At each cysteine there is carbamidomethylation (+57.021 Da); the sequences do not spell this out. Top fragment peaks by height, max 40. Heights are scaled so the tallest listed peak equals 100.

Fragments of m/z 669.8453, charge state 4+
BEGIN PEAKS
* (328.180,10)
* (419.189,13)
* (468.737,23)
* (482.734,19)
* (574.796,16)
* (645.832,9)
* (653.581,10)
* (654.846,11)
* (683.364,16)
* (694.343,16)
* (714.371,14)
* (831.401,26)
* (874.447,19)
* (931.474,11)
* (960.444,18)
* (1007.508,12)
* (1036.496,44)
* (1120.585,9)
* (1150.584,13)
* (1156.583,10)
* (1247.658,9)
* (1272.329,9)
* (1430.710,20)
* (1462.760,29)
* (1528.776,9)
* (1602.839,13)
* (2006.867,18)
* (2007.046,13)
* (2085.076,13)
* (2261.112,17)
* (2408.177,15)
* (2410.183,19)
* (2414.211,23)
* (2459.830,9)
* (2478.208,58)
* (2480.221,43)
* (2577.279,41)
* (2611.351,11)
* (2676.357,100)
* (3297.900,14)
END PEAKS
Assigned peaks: {"b9++": 482.73, "b11++": 574.80, "y6": 694.34, "y7": 831.40, "y8": 960.44, "b12": 1247.66, "y13": 1528.78, "y22-CH4SO": 2414.21, "y22": 2478.21, "y23": 2577.28, "prec": 2676.36}
Hits:
1. VVAFHESGHALVGWLLEHTEAVM(+15.99)K - 0.90
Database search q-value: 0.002 | Neutral mass: 2675.352 Da

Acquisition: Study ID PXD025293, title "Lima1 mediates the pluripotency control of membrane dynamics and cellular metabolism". Sample: Mus musculus. Sample details: treatment: proximity-dependent biotinylation of Lima1 interactors; extract: anti-biotin antibody enrichment of biotinylated peptides. Protease used: trypsin. Spectra were acquired on timsTOF Pro. Fragment peaks have been charge-reduced to 1+ wherever their charge could be determined.